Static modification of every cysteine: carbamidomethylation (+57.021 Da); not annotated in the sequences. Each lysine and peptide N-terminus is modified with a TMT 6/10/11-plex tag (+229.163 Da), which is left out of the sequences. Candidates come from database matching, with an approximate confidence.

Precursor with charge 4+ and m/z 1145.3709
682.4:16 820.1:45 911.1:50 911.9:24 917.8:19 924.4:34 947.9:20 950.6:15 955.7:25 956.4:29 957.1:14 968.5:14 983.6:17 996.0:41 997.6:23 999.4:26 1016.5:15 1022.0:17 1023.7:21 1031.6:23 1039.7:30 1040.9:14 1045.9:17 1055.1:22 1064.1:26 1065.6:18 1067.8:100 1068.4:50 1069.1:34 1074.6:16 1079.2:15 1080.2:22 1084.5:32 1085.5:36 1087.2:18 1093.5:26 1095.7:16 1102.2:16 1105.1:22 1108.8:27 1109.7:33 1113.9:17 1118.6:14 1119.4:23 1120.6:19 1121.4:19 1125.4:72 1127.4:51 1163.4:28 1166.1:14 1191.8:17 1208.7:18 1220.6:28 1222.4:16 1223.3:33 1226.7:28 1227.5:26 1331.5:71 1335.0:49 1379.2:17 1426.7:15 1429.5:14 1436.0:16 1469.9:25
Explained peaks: none made
Possible identities: no reliable match

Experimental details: This one is from Saccharomyces cerevisiae. Conditions of this sample: run type: fraction series; method: TMT 2-plex, multinotch SPS-MS3, Orbitrap Fusion; fraction: super-fraction 2. Fragments were measured at unit resolution, so match them within 0.5 m/z.